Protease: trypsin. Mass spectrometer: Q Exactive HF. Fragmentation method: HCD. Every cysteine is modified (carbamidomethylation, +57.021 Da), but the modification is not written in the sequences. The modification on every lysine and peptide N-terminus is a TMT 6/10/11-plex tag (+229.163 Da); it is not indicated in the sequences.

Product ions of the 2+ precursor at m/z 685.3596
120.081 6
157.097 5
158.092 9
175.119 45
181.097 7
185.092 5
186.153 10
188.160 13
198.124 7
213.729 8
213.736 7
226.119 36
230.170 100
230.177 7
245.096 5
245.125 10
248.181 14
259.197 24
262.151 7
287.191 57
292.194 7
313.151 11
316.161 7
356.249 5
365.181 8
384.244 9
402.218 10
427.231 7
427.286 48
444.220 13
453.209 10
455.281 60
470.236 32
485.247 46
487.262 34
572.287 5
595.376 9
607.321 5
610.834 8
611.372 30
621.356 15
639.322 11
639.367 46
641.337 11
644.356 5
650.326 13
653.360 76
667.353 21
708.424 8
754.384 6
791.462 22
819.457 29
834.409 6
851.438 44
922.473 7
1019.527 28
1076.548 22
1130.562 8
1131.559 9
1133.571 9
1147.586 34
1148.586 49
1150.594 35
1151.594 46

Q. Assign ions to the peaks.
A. y1 +R = 175.119 | y2 +S = 262.151 | y4 +PQ = 487.262 | b1 +G = 287.191 | b2 +P = 384.244 | b3 +A = 455.281 | b5 +PS = 639.367 | y1-NH3 = 158.092 | y2-NH3 = 245.125 | y4-NH3 = 470.236 | y6-CH4SO = 667.353 | y7-CH4SO = 754.384 | y8-CH4SO = 851.438 | y9-CH4SO = 922.473 | y10-CH4SO = 1019.527 | b5-H2O = 621.356 | b7-CH4SO = 819.457 | a1 = 259.197 | a2 = 356.249 | a3 = 427.286 | a5 = 611.372 | p-CH4SO^2 = 653.360 | internal-PQS = 313.151 | intact tag = 230.170

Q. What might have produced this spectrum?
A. GPAPSPM[Oxidation]PQSR [99%]